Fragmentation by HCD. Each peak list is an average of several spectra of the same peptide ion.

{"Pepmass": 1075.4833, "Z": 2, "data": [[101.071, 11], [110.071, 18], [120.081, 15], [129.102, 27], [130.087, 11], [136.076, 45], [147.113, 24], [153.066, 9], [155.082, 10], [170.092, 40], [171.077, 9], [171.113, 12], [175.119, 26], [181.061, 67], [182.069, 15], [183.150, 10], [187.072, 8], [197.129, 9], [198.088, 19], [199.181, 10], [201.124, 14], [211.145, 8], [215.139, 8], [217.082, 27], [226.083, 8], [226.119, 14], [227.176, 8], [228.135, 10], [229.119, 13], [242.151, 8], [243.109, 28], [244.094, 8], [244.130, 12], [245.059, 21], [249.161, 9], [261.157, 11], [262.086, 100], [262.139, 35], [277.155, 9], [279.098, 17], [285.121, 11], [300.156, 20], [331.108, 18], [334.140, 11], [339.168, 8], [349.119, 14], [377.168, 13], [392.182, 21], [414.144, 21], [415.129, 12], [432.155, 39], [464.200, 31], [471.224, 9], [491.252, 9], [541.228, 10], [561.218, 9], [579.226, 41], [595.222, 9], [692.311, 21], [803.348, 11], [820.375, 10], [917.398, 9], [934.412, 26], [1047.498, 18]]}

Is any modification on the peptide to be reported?
Yes, this peptide carries oxidation on M2 and deamidation on N17.

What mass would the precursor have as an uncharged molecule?
Evaluating 2 × (m/z − 1.00728) gives 2148.952 Da.

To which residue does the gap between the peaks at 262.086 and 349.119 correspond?
It works out to 87.033, which fits serine (S) (residue mass 87.032).

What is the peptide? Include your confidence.
NM[Oxidation]STYVDYIINQIDSDN[Deamidated]K, high, 99%

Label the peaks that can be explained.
{"101.07": "immonium Q", "129.10": "y1-H2O", "130.09": "y1-NH3", "136.08": "immonium Y", "147.11": "y1", "198.09": "b2-CH4SO", "199.18": "II-CO internal", "201.12": "ID-CO internal", "227.18": "II internal", "228.14": "IN internal", "229.12": "ID internal", "242.15": "QI internal", "243.11": "NQ internal", "244.13": "y2-H2O", "245.06": "b2-NH3", "249.16": "YI-CO internal", "262.09": "b2", "262.14": "y2", "277.16": "YI internal", "279.10": "DY internal", "285.12": "b3-CH4SO", "331.11": "b3-H2O", "349.12": "b3", "377.17": "y3", "392.18": "DYI internal", "432.16": "b4-H2O", "464.20": "y4", "471.22": "NQID internal", "491.25": "VDYI internal", "541.23": "YVDY internal", "561.22": "y5-H2O", "579.23": "y5", "595.22": "b5-H2O", "692.31": "y6", "803.35": "y7-NH3", "820.38": "y7", "934.41": "y8", "1047.50": "y9"}

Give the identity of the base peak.
The signal at m/z 262.086 is annotated b2: the first 2 residues (NM), charge 1+.

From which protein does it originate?
Outer membrane porin F (ompF, P02931), residues 328 to 345.